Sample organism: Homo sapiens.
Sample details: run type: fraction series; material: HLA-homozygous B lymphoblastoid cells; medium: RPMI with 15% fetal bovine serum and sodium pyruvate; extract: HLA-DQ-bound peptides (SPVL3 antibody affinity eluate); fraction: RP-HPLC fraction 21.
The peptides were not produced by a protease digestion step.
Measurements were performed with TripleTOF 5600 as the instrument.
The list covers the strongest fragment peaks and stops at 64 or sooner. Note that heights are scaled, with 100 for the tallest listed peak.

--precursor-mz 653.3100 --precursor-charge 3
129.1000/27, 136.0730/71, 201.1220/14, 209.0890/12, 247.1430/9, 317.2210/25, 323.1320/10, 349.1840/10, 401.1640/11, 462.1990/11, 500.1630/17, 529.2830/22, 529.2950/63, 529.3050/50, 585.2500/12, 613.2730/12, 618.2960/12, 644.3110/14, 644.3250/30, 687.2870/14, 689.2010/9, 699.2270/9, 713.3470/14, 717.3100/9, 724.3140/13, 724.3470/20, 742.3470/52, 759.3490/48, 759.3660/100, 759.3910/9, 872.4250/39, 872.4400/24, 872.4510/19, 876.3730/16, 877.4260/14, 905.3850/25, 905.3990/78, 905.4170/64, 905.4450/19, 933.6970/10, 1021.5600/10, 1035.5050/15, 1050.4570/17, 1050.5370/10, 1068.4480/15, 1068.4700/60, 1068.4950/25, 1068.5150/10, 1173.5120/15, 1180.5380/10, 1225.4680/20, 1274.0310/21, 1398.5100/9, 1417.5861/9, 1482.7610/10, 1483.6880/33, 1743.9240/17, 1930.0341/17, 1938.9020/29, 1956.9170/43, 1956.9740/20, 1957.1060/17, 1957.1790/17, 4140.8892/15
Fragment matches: 317.2210 y3; 529.2950 y5; 644.3250 y6; 759.3490 y7; 872.4400 y8; 1035.5050 y9; 613.2730 b5; 1180.5380 y10-H2O; 209.0890 b2-H2O; 742.3470 b6-H2O; 905.3990 b7-H2O; 1068.4700 b8-H2O; 136.0730 Y immonium
What it could be:
1. EPEEKFYYIDDPDGLK (prob. 90%)
Modifications: none
Formula: C90H128N18O31
Cleavages seen: 7 of 15
Species: Bos taurus